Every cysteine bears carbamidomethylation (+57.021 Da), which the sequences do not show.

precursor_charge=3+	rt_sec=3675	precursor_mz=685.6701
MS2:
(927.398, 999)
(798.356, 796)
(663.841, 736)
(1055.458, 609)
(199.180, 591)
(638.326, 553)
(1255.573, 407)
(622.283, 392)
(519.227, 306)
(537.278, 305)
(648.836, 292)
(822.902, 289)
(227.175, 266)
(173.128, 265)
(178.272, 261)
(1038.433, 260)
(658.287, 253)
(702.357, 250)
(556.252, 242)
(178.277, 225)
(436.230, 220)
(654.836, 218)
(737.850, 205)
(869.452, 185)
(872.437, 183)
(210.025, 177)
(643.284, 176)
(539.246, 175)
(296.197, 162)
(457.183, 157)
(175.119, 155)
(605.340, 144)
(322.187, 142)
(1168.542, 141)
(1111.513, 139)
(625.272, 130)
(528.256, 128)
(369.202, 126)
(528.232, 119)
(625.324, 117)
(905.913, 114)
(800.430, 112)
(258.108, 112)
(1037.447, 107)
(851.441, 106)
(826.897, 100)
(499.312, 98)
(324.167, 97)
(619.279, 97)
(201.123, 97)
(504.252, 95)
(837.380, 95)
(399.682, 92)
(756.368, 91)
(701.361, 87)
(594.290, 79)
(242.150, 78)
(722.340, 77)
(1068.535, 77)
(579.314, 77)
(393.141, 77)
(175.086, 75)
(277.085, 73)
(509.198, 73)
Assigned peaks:
ion	m/z
y1	175.12
y2	322.19
y3	436.23
y4	537.28
y5	638.33
y6	798.36
y6^2+	399.68
y7	927.40
y8	1055.46
y8^2+	528.23
y9	1168.54
y10	1255.57
b2	227.18
b6	701.36
b7	800.43
y8-18	1037.45
y8-17	1038.43
y8-18^2+	519.23
y10-18^2+	619.28
y15-18^2+	905.91
b8-18	869.45
a2	199.18
internal-SI-28	173.13
internal-SI	201.12
internal-IQ	242.15
internal-QE	258.11
Suggested sequence: IIW[Oxidation]GTNVSIQECTTNFR
Est. probability: 70%
Observed mass: 2053.988 Da

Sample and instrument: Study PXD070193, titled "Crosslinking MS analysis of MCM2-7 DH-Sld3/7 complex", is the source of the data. Biological source: Saccharomyces cerevisiae. Conditions of this sample: run type: fraction series; material: purified MCM2-7 double hexamer-Sld3/Sld7 protein complex; treatment: BS3 crosslinking; dose: 5 mM BS3; extract: tryptic peptides, size exclusion enriched crosslinked peptides; fraction: SEC fraction 10. Protease for the digest: trypsin. The data come from Orbitrap Fusion Lumos.